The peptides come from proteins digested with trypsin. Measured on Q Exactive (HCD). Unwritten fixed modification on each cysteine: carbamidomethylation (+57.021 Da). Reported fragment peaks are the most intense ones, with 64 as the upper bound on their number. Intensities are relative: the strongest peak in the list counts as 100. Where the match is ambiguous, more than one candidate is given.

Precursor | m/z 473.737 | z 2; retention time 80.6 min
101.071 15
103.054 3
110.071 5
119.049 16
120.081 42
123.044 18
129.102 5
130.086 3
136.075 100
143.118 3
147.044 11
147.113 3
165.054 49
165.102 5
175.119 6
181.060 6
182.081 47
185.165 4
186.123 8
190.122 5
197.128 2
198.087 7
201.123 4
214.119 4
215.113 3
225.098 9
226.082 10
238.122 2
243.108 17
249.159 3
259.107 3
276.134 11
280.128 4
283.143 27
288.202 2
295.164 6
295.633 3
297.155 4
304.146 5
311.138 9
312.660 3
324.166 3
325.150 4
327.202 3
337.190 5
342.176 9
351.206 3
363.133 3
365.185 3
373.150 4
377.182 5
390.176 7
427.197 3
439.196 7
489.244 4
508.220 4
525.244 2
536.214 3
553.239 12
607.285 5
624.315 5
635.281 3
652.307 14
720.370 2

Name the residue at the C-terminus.
Y, tyrosine.

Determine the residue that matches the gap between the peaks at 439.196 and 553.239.
The distance between the peaks is 114.043, which fits the residue mass of asparagine (N), 114.043.

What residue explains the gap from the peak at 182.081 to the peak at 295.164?
The observed gap, 113.083, agrees with the residue mass of leucine or isoleucine (L/I), 113.084.

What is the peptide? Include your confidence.
YFQNVLY
Reliability: high
Other contenders: nothing close

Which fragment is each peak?
182.08 (y1+ +Y); 295.16 (y2+ +L); 311.14 (b2+ +YF); 439.20 (b3+ +Q); 553.24 (b4+ +N); 652.31 (b5+ +V); 536.21 (b4-NH3+); 635.28 (b5-NH3+); 283.14 (a2+); 525.24 (a4+); 624.32 (a5+); 186.12 (internal NV-CO); 214.12 (internal NV); 215.11 (internal QN-CO); 243.11 (internal QN); 276.13 (internal FQ); 327.20 (internal NVL); 342.18 (internal QNV); 390.18 (internal FQN); 489.24 (internal FQNV); 101.07 (immonium Q); 120.08 (immonium F); 136.08 (immonium Y)

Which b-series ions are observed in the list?
b2, b3, b4 and b5.